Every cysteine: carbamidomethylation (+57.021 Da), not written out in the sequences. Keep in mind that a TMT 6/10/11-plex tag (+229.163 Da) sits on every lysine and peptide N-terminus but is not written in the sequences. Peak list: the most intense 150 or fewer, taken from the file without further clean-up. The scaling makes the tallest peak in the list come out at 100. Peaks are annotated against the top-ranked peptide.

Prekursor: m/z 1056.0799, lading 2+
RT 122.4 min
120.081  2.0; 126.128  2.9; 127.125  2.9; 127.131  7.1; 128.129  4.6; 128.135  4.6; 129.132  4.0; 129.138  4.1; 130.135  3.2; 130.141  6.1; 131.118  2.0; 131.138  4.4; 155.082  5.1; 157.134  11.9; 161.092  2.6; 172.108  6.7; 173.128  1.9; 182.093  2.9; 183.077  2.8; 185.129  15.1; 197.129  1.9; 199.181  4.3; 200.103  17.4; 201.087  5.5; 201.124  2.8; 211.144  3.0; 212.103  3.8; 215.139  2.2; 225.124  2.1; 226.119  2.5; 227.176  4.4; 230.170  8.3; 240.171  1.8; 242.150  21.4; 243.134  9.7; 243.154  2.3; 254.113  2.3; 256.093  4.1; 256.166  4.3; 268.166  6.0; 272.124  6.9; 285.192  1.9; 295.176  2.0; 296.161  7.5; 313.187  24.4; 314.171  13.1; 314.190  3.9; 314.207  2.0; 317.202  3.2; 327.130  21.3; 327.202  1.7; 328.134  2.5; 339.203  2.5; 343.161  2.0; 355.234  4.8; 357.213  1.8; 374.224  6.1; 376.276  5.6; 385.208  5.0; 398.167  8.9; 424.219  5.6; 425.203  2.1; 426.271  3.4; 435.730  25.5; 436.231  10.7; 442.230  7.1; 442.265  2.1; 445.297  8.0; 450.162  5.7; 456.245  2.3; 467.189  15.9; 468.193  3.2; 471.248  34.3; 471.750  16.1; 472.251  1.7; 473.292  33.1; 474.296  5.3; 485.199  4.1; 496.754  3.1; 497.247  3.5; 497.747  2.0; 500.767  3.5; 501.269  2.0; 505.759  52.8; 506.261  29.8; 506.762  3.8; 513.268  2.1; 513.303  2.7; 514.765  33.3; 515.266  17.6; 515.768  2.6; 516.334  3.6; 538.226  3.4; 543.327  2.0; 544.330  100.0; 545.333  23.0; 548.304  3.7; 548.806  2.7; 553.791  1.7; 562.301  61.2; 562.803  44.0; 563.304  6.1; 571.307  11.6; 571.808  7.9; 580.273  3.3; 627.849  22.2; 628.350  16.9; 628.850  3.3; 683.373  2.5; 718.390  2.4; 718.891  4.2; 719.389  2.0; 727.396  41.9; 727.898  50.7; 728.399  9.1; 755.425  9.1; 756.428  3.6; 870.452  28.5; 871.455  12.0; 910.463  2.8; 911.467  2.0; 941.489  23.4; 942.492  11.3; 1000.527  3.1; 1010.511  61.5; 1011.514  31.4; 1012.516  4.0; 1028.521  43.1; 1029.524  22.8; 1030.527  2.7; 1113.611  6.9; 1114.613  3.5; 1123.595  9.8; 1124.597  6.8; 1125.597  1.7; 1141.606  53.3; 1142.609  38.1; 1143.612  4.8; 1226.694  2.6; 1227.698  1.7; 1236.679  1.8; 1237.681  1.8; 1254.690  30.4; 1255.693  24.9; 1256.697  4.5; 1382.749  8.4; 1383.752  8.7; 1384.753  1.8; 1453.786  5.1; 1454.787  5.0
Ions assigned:
mz,ion
161.09,y2 +AA
317.20,b1 +S
374.22,b2 +G
473.29,b3 +V
544.33,b4 +A
755.43,b6 +PN
870.45,b7 +D
941.49,b8 +A
1028.52,b9 +S
1141.61,b10 +L
1254.69,b11 +I
1382.75,b12 +Q
1453.79,b13 +A
256.17,y3-H2O
327.20,y4-H2O
1010.51,b9-H2O
1123.60,b10-H2O
1236.68,b11-H2O
445.30,a3
516.33,a4
1000.53,a9
1113.61,a10
1226.69,a11
254.11,int. EAA-H2O
268.17,int. VAP
272.12,int. EAA
296.16,int. AIE-H2O
313.19,int. IQA
314.17,int. AIE
314.21,int. SLI
327.13,int. PND
355.23,int. LIQ
385.21,int. AIEA
398.17,int. APND
426.27,int. LIQA
442.23,int. QAIE
442.27,int. SLIQ
485.20,int. PNDAS
230.17,intact tag
126.13,reporter
127.13,reporter
127.13,reporter
128.13,reporter
128.14,reporter
129.13,reporter
129.14,reporter
130.14,reporter
130.14,reporter
131.14,reporter
314.19,int. IQA 13C
328.13,int. PND 13C
474.30,b3 13C
545.33,b4 13C
756.43,b6 13C
871.46,b7 13C
942.49,b8 13C
1011.51,b9-H2O 13C
1012.52,b9-H2O 13C2
1029.52,b9 13C
1030.53,b9 13C2
1114.61,a10 13C
1124.60,b10-H2O 13C
1125.60,b10-H2O 13C2
1142.61,b10 13C
1143.61,b10 13C2
1227.70,a11 13C
1237.68,b11-H2O 13C
1255.69,b11 13C
1256.70,b11 13C2
1383.75,b12 13C
1384.75,b12 13C2
1454.79,b13 13C
Putative peptide: SGVAPNDASLIQAIEAALAA (very high, 99%)
Mods: only the fixed ones; Calculated mass: 2110.1473 Da; Taxon: Synechococcus elongatus; Order not fixed by the main ion series: P5-N6, I14-L18

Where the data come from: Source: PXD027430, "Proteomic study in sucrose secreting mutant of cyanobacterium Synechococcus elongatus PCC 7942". Sampled organism(s): Synechococcus elongatus PCC 7942 = FACHB-805. Digestion of the proteins employed trypsin. MS used: Q Exactive HF.